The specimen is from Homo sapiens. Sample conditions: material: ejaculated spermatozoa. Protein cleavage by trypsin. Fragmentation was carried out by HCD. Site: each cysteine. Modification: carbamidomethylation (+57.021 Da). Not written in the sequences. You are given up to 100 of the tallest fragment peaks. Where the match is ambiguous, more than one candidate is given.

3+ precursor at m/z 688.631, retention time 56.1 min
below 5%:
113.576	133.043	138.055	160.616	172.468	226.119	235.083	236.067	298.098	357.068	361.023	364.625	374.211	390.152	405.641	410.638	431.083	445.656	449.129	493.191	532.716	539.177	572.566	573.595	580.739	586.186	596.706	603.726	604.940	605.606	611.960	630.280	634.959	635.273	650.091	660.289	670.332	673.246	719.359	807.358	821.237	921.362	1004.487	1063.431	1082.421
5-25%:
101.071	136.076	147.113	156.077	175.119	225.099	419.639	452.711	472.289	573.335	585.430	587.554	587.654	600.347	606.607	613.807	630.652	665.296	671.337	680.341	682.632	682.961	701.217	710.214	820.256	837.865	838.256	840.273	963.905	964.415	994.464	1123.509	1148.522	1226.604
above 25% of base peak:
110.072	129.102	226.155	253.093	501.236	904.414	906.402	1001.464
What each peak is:
y1 175.119
y3 374.211
y6 807.358
y7 904.414
y7^2 452.711
y8 1001.464
y8^2 501.236
y10 1226.604
y10^2 613.807
y13^2 837.865
y14^2 906.402
y15^2 963.905
b2 253.093
b3 390.152
b5 710.214
b6 838.256
b6^2 419.639
b8 1063.431
b9^2 580.739
b2-H2O 235.083
b2-NH3 236.067
b6-H2O 820.256
b6-NH3 821.237
b6-H2O^2 410.638
a2 225.099
prec-H2O^3 682.632
prec-NH3^3 682.961
int QP 226.119
int PK 226.155
int HC 298.098
int CCQ 449.129
int HCCQ 586.186
imm(Q) 101.071
imm(H) 110.072
imm(C(cam)) 133.043
Proposed peptides:
1) HN(+0.98)HCCQPKPPCCIQAR	99%
Molecular formula: C82H130N30O25S4 | Matched intensity: 64% | Bonds covered: 10 of 15 | Order not fixed by the main ion series: P7-K8, C11-I13, Q14-A15